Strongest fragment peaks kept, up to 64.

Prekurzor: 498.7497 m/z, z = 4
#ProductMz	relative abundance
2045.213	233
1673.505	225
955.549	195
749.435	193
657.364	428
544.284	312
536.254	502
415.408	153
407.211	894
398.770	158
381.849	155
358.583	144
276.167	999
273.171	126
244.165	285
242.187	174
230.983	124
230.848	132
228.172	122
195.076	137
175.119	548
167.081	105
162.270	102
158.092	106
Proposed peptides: {"IKVEKPVVEM[Oxidation]DGDEMTR": 0.90}
Mods: oxidation on M10; Precursor error: -0.3 ppm; Matched intensity: 51%; Backbone bonds with an ion: 5 of 16; Source protein: Isocitrate dehydrogenase [NADP], mitochondrial (Idh2, P54071); Neutral mass: 1990.970 Da
Annotated peaks: y1 (175.119) | y2 (276.167) | y3 (407.211) | y4 (536.254) | b2 (242.187) | y1-NH3 (158.092) | internal KV (228.172)

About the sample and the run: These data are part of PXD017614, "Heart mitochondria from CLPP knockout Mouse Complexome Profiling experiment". In terms of species, the sample is from Mus musculus. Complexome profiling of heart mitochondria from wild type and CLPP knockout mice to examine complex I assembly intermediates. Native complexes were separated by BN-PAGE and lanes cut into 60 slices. Proteins were cut into peptides with trypsin. MS instrument: Q Exactive. These are deconvoluted peaks, so an ion of higher charge, the precursor included, can appear at its 1+ m/z.